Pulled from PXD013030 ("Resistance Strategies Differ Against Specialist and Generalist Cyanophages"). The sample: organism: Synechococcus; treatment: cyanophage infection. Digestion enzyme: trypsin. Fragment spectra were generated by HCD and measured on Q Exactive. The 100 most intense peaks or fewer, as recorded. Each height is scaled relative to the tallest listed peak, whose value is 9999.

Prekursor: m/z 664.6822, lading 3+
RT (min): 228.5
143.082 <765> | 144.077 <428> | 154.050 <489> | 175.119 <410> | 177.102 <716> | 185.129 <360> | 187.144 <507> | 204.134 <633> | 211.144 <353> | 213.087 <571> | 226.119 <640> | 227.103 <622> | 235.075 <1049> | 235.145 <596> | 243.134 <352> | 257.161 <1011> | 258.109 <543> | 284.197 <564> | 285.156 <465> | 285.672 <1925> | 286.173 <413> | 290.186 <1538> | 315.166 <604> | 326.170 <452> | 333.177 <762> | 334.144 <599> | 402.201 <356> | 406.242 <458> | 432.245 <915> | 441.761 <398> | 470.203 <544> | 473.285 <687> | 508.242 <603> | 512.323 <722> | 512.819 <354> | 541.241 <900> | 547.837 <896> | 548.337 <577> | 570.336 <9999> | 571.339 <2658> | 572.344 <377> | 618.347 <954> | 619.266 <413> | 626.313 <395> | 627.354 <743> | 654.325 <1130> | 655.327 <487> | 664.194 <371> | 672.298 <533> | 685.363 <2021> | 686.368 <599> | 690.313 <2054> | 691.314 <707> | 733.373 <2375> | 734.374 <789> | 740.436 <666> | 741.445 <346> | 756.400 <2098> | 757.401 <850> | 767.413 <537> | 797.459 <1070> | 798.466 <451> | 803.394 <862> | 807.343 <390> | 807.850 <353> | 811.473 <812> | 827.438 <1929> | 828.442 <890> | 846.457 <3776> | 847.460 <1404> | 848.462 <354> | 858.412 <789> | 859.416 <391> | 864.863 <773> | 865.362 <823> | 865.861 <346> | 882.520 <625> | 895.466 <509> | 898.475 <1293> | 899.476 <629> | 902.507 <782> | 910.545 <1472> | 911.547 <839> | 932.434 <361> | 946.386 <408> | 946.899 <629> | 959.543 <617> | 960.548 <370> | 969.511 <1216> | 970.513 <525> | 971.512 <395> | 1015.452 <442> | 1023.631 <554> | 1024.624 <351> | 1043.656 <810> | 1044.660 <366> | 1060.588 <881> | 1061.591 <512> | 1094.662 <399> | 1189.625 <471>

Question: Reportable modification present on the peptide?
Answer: Yes. To be listed: oxidation on M2.

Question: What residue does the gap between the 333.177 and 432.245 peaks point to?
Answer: The separation is 99.068, consistent with valine (V) at residue mass 99.068.

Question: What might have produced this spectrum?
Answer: SM(ox)VVDAAIETIIDSVVEGK (99%)

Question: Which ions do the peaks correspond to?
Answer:
204.134	y2
333.177	y3
432.245	y4
618.347	y6
733.373	y7
846.457	y8
959.543	y9
1060.588	y10
1189.625	y11
235.075	b2
334.144	b3
690.313	b7
803.394	b8
932.434	b9
315.166	y3-H2O
626.313	b7-CH4SO
672.298	b7-H2O
258.109	internal DAA
691.314	b7 M+1
734.374	y7 M+1
847.460	y8 M+1
848.462	y8 M+2
960.548	y9 M+1
1061.591	y10 M+1

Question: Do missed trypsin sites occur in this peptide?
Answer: None present.

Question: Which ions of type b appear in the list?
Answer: b2, b3, b7, b8 and b9.